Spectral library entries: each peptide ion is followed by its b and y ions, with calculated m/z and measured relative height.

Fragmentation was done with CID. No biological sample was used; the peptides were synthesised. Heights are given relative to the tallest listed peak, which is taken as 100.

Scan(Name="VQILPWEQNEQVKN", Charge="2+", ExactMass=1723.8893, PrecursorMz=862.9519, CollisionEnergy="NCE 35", peak_mz=[261.1557, 341.2183, 360.2242, 454.3024, 488.2827, 551.3552, 587.7780, 617.3253, 636.3044, 692.8464, 731.3682, 737.4344, 749.3884, 796.9252, 813.4177, 988.4694, 994.5356, 1108.5786, 1174.5487, 1237.6212, 1271.6014, 1365.6797, 1384.6855, 1464.7482, 1497.7697], abundance=[3, 23, 2, 21, 3, 2, 1, 3, 14, 9, 23, 5, 11, 21, 3, 7, 6, 6, 3, 6, 100, 4, 12, 18, 4], label=["y2+", "b3+", "y3+", "b4+", "y4+", "b5+", "y9++", "y5+", "y10++", "y11++", "y6+", "b6+", "y12++", "b13++", "y13++", "y8+", "b8+", "b9+", "y9+", "b10+", "y10+", "b11+", "y11+", "b12+", "y12+"])

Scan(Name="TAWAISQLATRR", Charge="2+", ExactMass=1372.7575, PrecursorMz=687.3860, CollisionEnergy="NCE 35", peak_mz=[359.1714, 372.7274, 416.2434, 430.2085, 432.2677, 472.7854, 503.3049, 508.3040, 543.2925, 600.3302, 601.3436, 616.3889, 630.3246, 636.8622, 744.4475, 758.3832, 831.4796, 871.4672, 942.5043, 944.5636, 1015.6007, 1199.6531, 1201.6801], abundance=[48, 9, 13, 100, 4, 7, 13, 15, 22, 15, 30, 9, 7, 15, 9, 7, 30, 11, 7, 13, 11, 74, 4], label=["b3+", "y6++", "y7++", "b4+", "y3+", "y8++", "y4+", "y9++", "b5+", "b11++", "y10++", "y5+", "b6+", "y11++", "y6+", "b7+", "y7+", "b8+", "b9+", "y8+", "y9+", "b11+", "y10+"])

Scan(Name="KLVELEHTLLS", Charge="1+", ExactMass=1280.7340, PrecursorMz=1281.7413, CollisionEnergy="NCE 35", peak_mz=[570.3246, 712.4240, 849.4828, 950.5306, 1063.6146, 1153.6464, 1176.6987], abundance=[2, 5, 11, 15, 43, 2, 100], label=["y5+", "b6+", "b7+", "b8+", "b9+", "y10+", "b10+"])

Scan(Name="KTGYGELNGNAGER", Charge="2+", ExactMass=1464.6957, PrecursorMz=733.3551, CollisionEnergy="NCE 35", peak_mz=[230.1499, 287.1714, 304.1616, 361.1830, 432.2201, 450.2347, 480.2307, 507.2562, 508.7414, 546.2631, 553.2673, 581.7780, 590.2731, 603.2845, 618.7838, 636.2988, 646.2993, 669.3077, 717.3275, 749.3828, 830.4115, 863.4258, 920.4472, 959.4541, 1016.4756, 1034.4901, 1105.5272, 1162.5487, 1179.5389, 1236.5603, 1291.5913, 1337.6080], abundance=[4, 2, 4, 15, 18, 7, 1, 4, 8, 10, 2, 3, 8, 52, 11, 20, 2, 49, 71, 11, 76, 13, 4, 23, 100, 8, 9, 4, 21, 82, 17, 64], label=["b2+", "b3+", "y2+", "y3+", "y4+", "b4+", "y9++", "b5+", "y10++", "y5+", "b11++", "b12++", "y11++", "y6+", "y12++", "b6+", "b13++", "y13++", "y7+", "b7+", "y8+", "b8+", "b9+", "y9+", "y10+", "b10+", "b11+", "b12+", "y11+", "y12+", "b13+", "y13+"])

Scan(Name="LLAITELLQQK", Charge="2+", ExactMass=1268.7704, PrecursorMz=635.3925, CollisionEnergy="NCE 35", peak_mz=[227.1754, 275.1714, 298.2125, 403.2299, 411.2966, 430.2478, 486.7899, 512.3442, 516.3140, 522.3084, 578.8505, 629.3981, 641.3868, 754.4709, 758.4407, 859.4883, 867.5550, 972.5724, 995.6136, 1043.6095, 1123.6721, 1156.6936], abundance=[22, 11, 32, 59, 18, 1, 2, 9, 49, 9, 3, 11, 12, 51, 32, 100, 69, 27, 19, 62, 13, 1], label=["b2+", "y2+", "b3+", "y3+", "b4+", "y7++", "y8++", "b5+", "y4+", "y9++", "y10++", "y5+", "b6+", "b7+", "y6+", "y7+", "b8+", "y8+", "b9+", "y9+", "b10+", "y10+"])

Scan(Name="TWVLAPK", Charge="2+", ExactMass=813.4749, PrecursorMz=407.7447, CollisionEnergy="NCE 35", peak_mz=[244.1656, 288.1343, 315.2027, 357.2209, 387.2027, 428.2867, 500.2867, 527.3552, 571.3239, 713.4344], abundance=[6, 60, 7, 2, 9, 16, 3, 100, 2, 2], label=["y2+", "b2+", "y3+", "y6++", "b3+", "y4+", "b4+", "y5+", "b5+", "y6+"])

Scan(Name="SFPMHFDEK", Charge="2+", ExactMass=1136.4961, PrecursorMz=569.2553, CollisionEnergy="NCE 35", peak_mz=[235.1077, 276.1554, 452.2051, 525.7393, 538.2507, 600.2599, 675.3097, 806.3502, 862.3552, 903.4029, 991.3978], abundance=[4, 11, 100, 1, 3, 1, 6, 3, 17, 29, 1], label=["b2+", "y2+", "y7++", "y8++", "y4+", "b5+", "y5+", "y6+", "b7+", "y7+", "b8+"])